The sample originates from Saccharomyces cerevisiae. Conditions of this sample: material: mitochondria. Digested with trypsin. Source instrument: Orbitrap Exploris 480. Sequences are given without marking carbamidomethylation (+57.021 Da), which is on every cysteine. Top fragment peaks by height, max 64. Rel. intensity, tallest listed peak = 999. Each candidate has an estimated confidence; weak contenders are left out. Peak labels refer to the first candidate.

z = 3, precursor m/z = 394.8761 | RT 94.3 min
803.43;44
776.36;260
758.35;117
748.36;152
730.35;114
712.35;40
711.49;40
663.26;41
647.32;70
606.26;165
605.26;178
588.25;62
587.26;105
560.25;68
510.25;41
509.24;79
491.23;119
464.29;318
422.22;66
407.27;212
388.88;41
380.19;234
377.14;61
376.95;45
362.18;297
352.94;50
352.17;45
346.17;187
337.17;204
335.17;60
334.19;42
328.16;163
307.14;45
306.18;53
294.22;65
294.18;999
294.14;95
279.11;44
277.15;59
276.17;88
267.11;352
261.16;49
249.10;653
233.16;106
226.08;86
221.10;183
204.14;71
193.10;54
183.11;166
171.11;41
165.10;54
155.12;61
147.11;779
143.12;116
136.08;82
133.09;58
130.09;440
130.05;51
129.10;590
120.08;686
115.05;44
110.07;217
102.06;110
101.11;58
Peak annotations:
101.11  immonium K
102.06  a1+
110.07  immonium H
120.08  immonium F
129.10  y1-H2O+
130.09  y1-NH3+
143.12  int(LG-CO)
147.11  y1+
171.11  int(LG)
204.14  y3++
233.16  int(IF-CO)
249.10  b2-H2O+
261.16  int(IF)
267.11  b2+
276.17  y2-H2O+
277.15  y2-NH3+
294.18  y2+
362.18  b3-H2O+
380.19  b3+
388.88  prec-H2O+++
407.27  y3+
464.29  y4+
491.23  b4-H2O+
509.24  b4+
510.25  b9-NH3++
588.25  b5-H2O+
606.26  b5+
748.36  a7+
758.35  b7-H2O+
776.36  b7+
803.43  y7+
Ranking:
#1 EHLEN(-nh3)LGIFK, 75%
Observed mass: 1181.606 Da